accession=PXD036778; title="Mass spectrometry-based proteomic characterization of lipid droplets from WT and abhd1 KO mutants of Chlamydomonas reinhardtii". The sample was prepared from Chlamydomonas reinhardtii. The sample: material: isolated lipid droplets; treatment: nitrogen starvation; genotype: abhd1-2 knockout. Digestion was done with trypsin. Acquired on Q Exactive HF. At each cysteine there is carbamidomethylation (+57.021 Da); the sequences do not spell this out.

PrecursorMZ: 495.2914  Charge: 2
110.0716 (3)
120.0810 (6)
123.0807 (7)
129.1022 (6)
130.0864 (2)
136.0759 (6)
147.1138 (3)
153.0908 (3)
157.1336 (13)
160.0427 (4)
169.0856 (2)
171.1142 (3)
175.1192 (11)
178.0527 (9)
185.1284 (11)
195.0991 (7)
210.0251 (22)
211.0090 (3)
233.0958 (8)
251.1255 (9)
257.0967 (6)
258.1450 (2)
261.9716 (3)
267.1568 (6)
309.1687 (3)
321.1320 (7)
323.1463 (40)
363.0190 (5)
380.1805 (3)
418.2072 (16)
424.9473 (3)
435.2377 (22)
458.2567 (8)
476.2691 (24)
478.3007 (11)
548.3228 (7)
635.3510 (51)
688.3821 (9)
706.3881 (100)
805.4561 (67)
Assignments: {"175.12": "y1+", "435.24": "y3+", "548.32": "y4+", "635.35": "y5+", "706.39": "y6+", "805.46": "y7+", "185.13": "b2+", "418.21": "y3-NH3+", "688.38": "y6-H2O+", "157.13": "a2+", "171.11": "internal VA", "258.15": "internal VAS", "136.08": "Y immonium"}
Sequences that fit:
- ALVASLPYR: 0.99
Elemental formula: C46H76N12O12; Matched intensity: 60%; Bonds covered: 6 of 8; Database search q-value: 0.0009; Protein: Uncharacterized protein (CHLRE_12g537641v5, A0A2K3D5A5); Residues: 452-460; Organism: Chlamydomonas reinhardtii